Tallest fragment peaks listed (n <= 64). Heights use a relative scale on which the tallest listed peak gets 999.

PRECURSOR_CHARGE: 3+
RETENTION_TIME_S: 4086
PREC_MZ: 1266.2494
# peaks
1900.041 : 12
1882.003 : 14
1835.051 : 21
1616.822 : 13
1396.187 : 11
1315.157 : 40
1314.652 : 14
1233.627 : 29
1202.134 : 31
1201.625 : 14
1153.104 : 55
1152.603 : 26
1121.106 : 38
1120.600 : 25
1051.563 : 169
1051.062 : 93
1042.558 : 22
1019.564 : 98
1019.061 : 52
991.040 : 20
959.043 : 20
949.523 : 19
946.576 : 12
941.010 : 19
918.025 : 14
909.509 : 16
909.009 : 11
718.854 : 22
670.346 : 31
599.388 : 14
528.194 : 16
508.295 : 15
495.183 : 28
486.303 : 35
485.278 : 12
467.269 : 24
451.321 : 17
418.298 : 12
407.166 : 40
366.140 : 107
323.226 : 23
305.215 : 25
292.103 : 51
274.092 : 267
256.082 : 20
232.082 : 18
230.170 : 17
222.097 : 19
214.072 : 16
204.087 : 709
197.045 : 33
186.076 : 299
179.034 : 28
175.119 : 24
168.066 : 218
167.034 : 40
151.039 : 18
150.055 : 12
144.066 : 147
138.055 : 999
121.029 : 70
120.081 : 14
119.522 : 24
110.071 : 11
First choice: [+304.2071]-M[+15.9949]IENGSLSFLPTLR, glycosylated (about 1899 Da of glycan, composition uncertain)
Chance of being right: 90%
Explained peaks: 138.055: HexNAc fragment; 204.087: HexNAc; 186.076: HexNAc-H2O; 168.066: HexNAc-2H2O; 1051.563: Y1++ isotope; 144.066: HexNAc fragment; 366.140: HexHexNAc; 1051.062: Y1++; 1315.157: Y4++ isotope; 486.303: y4+; 1233.627: Y3++; 1152.603: b8+; 305.215: intact tag; 175.119: y1+; 949.523: Y0++; 528.194: Hex2HexNAc; 508.295: y9-H2O++; 1314.652: Y4++; 599.388: y5+; 120.081: immonium F; 946.576: y8+

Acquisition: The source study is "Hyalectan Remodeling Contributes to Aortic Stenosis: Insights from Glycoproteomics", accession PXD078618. The sample under study is from Homo sapiens. Recorded for this sample: material: aortic valve leaflet; extract: guanidine HCl extract, glycopeptide enriched (HILIC-Z); multiplexed groups: control valve, noncalcified and calcified regions of diseased valve, pooled reference. Protein digestion was performed with trypsin. The instrument was Orbitrap Ascend, and the fragmentation method was HCD.